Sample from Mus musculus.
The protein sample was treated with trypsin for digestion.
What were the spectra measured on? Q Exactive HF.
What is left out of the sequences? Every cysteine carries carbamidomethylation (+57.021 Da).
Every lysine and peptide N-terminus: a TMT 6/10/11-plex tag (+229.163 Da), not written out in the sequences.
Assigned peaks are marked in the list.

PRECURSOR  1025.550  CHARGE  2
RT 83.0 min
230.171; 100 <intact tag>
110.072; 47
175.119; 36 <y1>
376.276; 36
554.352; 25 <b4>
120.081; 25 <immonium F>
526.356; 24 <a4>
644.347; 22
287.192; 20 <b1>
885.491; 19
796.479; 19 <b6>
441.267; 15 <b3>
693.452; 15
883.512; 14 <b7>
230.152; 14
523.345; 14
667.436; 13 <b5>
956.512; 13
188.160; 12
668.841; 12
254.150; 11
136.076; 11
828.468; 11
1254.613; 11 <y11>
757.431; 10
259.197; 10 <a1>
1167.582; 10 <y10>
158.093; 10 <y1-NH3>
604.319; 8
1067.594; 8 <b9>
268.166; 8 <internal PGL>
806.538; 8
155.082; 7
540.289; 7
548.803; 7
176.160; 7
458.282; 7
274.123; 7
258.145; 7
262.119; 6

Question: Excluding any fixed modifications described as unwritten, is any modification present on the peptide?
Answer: None.

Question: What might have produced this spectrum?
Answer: GPGLLESPSIFNFTADR
Certainty: 0.99
Also possible: none found